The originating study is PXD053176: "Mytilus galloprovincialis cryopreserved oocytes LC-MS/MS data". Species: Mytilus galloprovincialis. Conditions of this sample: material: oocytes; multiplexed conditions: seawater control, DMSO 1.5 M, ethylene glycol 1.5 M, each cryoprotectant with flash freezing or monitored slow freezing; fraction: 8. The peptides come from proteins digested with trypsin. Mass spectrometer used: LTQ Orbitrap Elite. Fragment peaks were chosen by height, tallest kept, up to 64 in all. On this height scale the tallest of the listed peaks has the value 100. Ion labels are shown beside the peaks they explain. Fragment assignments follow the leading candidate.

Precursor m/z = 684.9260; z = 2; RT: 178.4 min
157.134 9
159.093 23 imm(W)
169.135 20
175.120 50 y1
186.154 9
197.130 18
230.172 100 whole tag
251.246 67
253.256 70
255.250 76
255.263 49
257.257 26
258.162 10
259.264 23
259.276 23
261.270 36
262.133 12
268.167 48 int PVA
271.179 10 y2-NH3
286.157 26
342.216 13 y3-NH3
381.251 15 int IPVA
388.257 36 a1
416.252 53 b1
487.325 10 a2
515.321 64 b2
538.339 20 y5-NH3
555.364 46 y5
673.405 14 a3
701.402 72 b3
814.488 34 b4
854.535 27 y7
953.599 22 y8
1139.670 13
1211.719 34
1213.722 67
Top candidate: [TMT6plex]-WVWIPVAIR
Conf.: 99%
Other contenders: none found
Modifications: a TMT 6/10/11-plex tag on the N-terminus; Molecular formula: C66[13C]4H106N15[15N]O12; Mass error: +6.8 ppm; Matched intensity: 53%; Bonds covered: 5 of 8